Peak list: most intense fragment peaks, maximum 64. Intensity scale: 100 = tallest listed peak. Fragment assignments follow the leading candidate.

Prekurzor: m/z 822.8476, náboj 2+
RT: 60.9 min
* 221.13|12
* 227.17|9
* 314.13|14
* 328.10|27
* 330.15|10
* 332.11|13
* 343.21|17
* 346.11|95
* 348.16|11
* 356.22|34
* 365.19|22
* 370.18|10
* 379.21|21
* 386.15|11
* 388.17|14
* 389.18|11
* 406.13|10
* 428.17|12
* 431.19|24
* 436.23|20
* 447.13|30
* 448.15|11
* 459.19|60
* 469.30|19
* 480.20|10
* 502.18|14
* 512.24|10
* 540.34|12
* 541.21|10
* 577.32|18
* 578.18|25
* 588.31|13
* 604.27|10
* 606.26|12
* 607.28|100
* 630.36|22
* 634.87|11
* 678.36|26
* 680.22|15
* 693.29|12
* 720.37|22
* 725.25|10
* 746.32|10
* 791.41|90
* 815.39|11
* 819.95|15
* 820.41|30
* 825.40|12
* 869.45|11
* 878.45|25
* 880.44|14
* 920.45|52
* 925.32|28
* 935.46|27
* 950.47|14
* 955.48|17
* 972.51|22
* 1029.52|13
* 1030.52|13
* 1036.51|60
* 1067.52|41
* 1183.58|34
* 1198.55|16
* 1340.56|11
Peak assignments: b3 at 332.11; y3-17 at 348.16; y3 at 365.19; y4 at 436.23; b4 at 447.13; b5 at 578.18; y6 at 607.28; y7 at 720.37; b6 at 725.25; y8 at 791.41; y9 at 920.45; b8 at 925.32; y10 at 1067.52; y11 at 1198.55
Shortlist:
1. SDEDMFEAIGNAMSK (0.99)
Mods: none
Bonds covered: 9 of 14
Protein's organism: Arabidopsis thaliana
Measured neutral mass: 1643.681 Da
Stretches of unproven order: S1-E3, G10-N11, M13-K15

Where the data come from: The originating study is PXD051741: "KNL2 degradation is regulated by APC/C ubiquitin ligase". Species: Arabidopsis thaliana. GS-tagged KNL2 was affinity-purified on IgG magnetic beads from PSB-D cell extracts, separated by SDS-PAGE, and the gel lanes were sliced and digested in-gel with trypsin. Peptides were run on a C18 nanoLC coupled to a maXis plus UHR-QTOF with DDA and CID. Sample details: extract: IgG bead affinity purification, in-gel tryptic digest. Digestion was done with trypsin. MS instrument: maXis.